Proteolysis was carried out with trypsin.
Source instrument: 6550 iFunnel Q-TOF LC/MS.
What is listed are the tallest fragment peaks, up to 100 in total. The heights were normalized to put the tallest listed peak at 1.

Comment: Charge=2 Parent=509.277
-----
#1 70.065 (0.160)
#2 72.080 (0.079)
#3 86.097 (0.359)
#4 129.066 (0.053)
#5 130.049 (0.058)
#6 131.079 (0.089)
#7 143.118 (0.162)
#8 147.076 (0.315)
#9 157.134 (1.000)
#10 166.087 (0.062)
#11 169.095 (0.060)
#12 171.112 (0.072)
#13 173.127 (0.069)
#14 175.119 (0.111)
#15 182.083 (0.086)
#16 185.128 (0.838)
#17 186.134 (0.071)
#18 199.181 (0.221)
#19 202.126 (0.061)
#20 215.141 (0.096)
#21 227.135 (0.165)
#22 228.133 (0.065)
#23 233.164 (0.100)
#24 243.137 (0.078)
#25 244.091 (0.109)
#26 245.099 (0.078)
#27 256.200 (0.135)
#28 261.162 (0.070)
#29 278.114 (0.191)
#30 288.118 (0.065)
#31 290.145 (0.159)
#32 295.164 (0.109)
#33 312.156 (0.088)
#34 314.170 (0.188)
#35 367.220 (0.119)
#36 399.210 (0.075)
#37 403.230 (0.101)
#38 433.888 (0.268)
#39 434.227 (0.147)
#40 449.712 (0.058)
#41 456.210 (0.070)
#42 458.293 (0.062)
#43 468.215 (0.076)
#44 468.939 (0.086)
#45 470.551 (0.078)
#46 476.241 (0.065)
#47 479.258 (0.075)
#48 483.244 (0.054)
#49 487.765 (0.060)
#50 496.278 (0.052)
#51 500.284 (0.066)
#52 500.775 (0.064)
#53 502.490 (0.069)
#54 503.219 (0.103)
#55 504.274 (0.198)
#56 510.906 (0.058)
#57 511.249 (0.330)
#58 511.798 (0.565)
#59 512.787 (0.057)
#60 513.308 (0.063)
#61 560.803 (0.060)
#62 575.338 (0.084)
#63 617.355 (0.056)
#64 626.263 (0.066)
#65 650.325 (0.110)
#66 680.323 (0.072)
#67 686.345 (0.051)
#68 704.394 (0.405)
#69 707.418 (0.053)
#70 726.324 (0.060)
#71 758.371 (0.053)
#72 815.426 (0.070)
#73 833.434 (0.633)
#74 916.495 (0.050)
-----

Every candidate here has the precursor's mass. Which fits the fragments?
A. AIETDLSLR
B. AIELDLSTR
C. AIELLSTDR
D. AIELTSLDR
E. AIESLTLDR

The answer is AIESLTLDR, option E. Per candidate, the matched b and y ions number 5 for A, 5 for B, 6 for C, 7 for D and 9 for E.

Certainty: 90%
Fragment annotation: immonium L/I at 86.10; a2 at 157.13; y1 at 175.12; b2 at 185.13; int. LT at 215.14; y2 at 290.15; b3 at 314.17; y3 at 403.23; b5-H2O at 496.28; precursor-H2O²⁺ at 500.28; precursor-NH3²⁺ at 500.78; y4 at 504.27; y5 at 617.36; y6 at 704.39; y7-H2O at 815.43; y7 at 833.43